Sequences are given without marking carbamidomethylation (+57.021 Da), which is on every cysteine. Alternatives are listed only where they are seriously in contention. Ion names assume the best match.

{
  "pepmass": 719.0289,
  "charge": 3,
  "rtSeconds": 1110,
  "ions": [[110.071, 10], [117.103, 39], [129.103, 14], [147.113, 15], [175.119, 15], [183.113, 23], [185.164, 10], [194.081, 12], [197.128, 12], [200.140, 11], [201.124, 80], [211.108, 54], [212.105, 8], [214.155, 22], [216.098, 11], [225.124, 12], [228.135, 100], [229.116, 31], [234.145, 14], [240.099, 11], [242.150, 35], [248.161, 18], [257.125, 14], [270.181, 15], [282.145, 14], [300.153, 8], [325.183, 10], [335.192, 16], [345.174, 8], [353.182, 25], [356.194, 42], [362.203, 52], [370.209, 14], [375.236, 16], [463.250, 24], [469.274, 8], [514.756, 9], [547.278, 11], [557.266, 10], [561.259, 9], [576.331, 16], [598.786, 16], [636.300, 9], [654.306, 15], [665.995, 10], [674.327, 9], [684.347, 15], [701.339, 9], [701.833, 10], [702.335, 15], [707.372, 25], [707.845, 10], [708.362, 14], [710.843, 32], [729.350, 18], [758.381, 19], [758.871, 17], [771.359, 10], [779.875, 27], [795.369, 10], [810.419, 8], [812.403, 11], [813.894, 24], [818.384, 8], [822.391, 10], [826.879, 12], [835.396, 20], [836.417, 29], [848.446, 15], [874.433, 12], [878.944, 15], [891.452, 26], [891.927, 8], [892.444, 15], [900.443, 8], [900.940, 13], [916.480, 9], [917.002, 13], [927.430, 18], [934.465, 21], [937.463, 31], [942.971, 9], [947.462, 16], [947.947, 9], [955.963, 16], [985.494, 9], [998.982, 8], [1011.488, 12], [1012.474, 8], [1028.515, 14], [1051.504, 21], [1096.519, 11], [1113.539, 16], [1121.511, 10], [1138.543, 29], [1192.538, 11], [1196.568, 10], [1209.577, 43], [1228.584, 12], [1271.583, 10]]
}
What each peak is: y1 +K = 147.113, y2 +T = 248.161, y3 +N = 362.203, y8 = 891.452, y9 +H = 1028.515, y9^2 = 514.756, y11 +DQ = 1271.583, y11^2 = 636.300, y13^2 +SV = 729.350, y14^2 +T = 779.875, y16^2 +LQ = 900.443, b2 +VQ = 228.135, b3 +Q = 356.194, b4 +L = 469.274, y1-H2O = 129.103, y3-NH3 = 345.174, y8-NH3 = 874.433, y9-NH3 = 1011.488, y10-H2O = 1138.543, y14-NH3^2 = 771.359, y15-NH3^2 = 835.396, y16-NH3^2 = 891.927, y17-NH3^2 = 955.963, b2-NH3 = 211.108, a2 = 200.140, internal QQL = 370.209, immonium H = 110.071, y16^2 isotope = 900.940
Call: VQQLQTSVDQHGDSLR(cit)NTK, 0.70; VQQLQTSVDQHGDSLRN(deam)TK, 0.20
The fragments leave the site open.

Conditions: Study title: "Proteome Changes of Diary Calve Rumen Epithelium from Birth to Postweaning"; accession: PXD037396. The sample was obtained from Bos taurus. Conditions of this sample: strain: Holstein; material: rumen epithelium. Digested with trypsin. Mass spectrometer: Q Exactive HF. Fragmentation method: HCD.